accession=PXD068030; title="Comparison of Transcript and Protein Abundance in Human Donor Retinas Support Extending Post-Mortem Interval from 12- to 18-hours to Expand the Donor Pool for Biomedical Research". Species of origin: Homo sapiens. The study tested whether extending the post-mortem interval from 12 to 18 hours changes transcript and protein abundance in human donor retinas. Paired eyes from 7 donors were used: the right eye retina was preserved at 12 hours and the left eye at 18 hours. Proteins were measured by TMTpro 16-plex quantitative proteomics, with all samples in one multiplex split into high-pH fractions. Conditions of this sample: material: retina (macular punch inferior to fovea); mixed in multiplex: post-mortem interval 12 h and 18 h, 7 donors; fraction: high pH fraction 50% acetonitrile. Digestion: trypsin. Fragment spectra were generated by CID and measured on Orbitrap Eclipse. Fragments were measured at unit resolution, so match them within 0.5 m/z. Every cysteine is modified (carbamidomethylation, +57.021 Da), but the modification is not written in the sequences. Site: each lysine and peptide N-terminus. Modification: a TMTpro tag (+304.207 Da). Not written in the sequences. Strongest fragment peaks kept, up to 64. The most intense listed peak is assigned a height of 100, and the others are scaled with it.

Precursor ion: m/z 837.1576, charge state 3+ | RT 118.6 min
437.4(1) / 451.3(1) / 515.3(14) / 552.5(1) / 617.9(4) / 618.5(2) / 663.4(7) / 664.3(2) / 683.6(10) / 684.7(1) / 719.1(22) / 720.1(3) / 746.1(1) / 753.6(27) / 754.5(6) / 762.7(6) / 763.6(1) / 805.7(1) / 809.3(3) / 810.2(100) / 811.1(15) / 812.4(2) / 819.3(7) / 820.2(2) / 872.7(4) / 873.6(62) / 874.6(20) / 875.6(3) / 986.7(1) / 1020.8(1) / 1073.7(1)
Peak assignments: 810.2 b12-H2O^2, 873.6 y5, 753.6 b11-H2O^2, 719.1 b10^2, 874.6 y5 isotope, 683.6 b9^2, 663.4 y3, 819.3 b12^2, 762.7 b11^2, 617.9 b8^2, 664.3 y3 isotope
Match: LEQFVSILMASIPLPDK
Assignment confidence: 90%
Modifications: only the fixed ones
Molecular formula: C104[13C]14H195N21[15N]4O31S
Matched intensity: 81%
Backbone bonds with an ion: 6 of 16
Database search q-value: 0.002
Protein's organism: Homo sapiens
Measured neutral mass: 2508.451 Da
Order not fixed by the main ion series: L1-L8, P13-L14, P15-K17